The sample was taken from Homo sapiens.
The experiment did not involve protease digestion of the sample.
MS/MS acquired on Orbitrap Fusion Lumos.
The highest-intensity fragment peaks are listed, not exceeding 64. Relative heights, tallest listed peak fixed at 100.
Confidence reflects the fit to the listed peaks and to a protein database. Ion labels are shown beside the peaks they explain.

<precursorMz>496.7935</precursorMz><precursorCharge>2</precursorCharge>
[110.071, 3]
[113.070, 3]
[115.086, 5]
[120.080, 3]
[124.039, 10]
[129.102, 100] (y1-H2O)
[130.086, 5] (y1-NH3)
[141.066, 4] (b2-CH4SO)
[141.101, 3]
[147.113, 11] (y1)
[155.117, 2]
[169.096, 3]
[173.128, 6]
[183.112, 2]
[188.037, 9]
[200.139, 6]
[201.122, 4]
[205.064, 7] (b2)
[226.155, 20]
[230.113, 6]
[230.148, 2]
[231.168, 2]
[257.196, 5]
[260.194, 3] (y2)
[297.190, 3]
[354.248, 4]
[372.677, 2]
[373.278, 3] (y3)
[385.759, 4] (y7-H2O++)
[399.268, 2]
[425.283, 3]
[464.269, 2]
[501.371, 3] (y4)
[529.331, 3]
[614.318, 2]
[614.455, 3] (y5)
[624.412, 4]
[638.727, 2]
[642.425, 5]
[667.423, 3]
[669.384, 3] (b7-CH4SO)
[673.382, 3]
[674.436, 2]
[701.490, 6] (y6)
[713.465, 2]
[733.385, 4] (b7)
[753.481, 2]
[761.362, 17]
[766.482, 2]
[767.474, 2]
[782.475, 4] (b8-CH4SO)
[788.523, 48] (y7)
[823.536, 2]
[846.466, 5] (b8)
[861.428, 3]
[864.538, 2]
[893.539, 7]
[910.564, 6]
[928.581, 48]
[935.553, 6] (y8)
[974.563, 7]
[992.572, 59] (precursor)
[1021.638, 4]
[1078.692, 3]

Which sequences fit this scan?
GM[Oxidation]SSLKLLK
Match confidence: confident